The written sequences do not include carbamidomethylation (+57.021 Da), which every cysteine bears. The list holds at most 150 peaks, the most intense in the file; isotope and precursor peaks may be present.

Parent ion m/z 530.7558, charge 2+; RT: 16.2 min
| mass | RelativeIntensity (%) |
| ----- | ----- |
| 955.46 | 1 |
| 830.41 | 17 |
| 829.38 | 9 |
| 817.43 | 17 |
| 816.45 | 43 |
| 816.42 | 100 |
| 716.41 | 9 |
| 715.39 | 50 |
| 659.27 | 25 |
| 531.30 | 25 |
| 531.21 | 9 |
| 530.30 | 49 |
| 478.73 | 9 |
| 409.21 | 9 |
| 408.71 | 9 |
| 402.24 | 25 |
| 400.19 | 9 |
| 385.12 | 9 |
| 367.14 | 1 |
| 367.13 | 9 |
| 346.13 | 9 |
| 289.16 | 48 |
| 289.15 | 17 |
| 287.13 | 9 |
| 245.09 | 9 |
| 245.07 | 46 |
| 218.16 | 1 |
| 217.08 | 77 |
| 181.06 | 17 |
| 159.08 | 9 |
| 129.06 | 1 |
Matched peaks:
internal TG: 159.08
a2+: 217.08
b2+: 245.07
y3+: 289.16
b3+: 346.13
b4-H2O+: 385.12
y4+: 402.24
y8++: 408.71
y8++ M+1: 409.21
b6+: 659.27
y7+: 715.39
y8+: 816.45
b8+: 829.38
Candidate sequences:
1. DETGQQLGGR [99%]
Elemental formula: C41H69N15O18
Precursor error: +2.4 ppm
Matched intensity: 54%
Neutral mass: 1059.497 Da

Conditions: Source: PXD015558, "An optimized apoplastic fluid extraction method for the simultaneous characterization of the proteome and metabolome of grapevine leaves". Species sampled: Vitis vinifera. Apoplastic fluid from vacuum-infiltrated leaves; proteins precipitated with ammonium acetate in methanol, separated by 1D gel into two fractions, in-gel trypsin digestion; nanoLC425 Eksigent coupled to a TripleTOF 6600, search against NCBI Vitis vinifera. The sample: material: leaf apoplastic fluid; extract: apoplastic proteins, methanol/ammonium acetate precipitated, in-gel trypsin digest. Peptides were generated by digestion with trypsin. These spectra were measured on TripleTOF 6600.